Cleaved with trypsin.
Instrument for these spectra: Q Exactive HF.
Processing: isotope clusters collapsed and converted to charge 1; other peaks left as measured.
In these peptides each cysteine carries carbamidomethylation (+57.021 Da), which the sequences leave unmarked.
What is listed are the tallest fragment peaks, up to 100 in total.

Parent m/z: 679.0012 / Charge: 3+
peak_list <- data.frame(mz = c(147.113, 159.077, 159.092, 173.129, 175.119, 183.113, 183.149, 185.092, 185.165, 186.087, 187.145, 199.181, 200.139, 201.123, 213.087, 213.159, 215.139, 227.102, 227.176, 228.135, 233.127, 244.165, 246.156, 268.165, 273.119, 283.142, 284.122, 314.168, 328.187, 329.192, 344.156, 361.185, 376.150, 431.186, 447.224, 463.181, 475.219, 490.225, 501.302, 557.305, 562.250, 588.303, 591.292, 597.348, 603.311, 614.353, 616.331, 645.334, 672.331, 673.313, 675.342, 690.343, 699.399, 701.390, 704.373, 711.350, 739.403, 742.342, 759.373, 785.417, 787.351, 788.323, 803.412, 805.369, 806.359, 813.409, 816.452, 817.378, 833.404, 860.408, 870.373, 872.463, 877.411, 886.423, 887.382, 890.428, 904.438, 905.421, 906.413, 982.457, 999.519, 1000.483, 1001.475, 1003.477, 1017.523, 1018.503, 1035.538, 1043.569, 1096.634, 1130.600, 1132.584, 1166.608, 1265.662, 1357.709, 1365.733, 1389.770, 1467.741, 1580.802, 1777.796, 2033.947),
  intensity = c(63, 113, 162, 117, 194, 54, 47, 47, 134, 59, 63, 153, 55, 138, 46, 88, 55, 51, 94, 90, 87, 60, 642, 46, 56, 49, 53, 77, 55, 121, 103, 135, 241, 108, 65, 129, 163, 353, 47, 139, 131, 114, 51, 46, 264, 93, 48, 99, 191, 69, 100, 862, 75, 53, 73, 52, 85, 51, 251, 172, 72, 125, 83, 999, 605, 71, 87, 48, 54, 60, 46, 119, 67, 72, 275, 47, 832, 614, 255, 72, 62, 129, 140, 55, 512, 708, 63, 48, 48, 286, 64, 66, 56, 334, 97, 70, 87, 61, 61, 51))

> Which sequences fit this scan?
1. SAGQSPYDVIIVDSIEDAR 99%

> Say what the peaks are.
159.077 b2, 173.129 int SI-CO, 175.119 y1, 183.113 int SI-H2O, 185.092 int SP, 185.165 int VI-CO, 186.087 int GQ, 199.181 int II-CO, 201.123 int SI, 213.159 int VI, 227.176 int II, 246.156 y2, 273.119 int GQS, 328.187 int DVI, 344.156 b4, 361.185 y3, 376.150 int PYD, 431.186 b5, 463.181 int SPYD, 475.219 int PYDV, 490.225 y4, 588.303 int PYDVI, 603.311 y5, 672.331 y6-H2O, 673.313 y6-NH3, 690.343 y6, 701.390 int PYDVII, 788.323 b8-H2O, 805.369 y7, 886.423 y8-H2O, 887.382 b9-H2O, 904.438 y8, 999.519 y9-H2O, 1000.483 b10-H2O, 1017.523 y9, 1130.600 y10

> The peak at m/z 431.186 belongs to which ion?
The ion observed at m/z 431.186 is b5. It represents the first 5 residues (SAGQS), charge 1+.